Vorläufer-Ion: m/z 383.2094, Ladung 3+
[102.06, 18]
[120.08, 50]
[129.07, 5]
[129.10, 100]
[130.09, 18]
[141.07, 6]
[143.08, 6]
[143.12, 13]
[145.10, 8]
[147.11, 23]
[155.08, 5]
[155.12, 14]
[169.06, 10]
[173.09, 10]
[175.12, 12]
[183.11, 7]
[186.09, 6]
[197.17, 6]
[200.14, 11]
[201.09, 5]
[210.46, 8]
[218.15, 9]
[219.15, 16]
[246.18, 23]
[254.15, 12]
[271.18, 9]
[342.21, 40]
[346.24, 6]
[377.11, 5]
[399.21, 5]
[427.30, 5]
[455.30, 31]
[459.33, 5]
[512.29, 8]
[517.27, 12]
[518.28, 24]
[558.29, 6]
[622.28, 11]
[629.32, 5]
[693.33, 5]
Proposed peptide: KAAALANM[+15.9949]DVK [confident, 99%]
PTMs: oxidation on M8
Chemical formula: C48H86N14O16S
Calculated mass: 1146.6067 Da
Bonds covered: 7 of 10
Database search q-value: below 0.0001
Protein: Aspartate ammonia-lyase (ansB, P26899)
Position in protein: 57-67
Observed mass: 1146.606 Da
Order taken from the database: K1-A2, N7-D9
Ions assigned:
[102.06, 18] [n/a]
[120.08, 50] [n/a]
[129.07, 5] [n/a]
[129.10, 100] [y1-H2O]
[130.09, 18] [y1-NH3]
[141.07, 6] [n/a]
[143.08, 6] [n/a]
[143.12, 13] [n/a]
[145.10, 8] [n/a]
[147.11, 23] [y1]
[155.08, 5] [n/a]
[155.12, 14] [n/a]
[169.06, 10] [n/a]
[173.09, 10] [n/a]
[175.12, 12] [n/a]
[183.11, 7] [b2-NH3]
[186.09, 6] [n/a]
[197.17, 6] [n/a]
[200.14, 11] [b2]
[201.09, 5] [n/a]
[210.46, 8] [n/a]
[218.15, 9] [n/a]
[219.15, 16] [b5-H2O++]
[246.18, 23] [y2]
[254.15, 12] [b3-NH3]
[271.18, 9] [b3]
[342.21, 40] [b4]
[346.24, 6] [n/a]
[377.11, 5] [int. NM[+15.9949]D]
[399.21, 5] [n/a]
[427.30, 5] [a5]
[455.30, 31] [b5]
[459.33, 5] [n/a]
[512.29, 8] [n/a]
[517.27, 12] [n/a]
[518.28, 24] [n/a]
[558.29, 6] [y5-CH4SO]
[622.28, 11] [y5]
[629.32, 5] [n/a]
[693.33, 5] [y6]

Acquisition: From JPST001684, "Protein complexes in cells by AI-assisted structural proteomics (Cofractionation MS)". organism=Bacillus subtilis subsp. subtilis str. 168. Recorded for this sample: strain: 168. The proteins had been digested by trypsin. Which instrument? Q Exactive.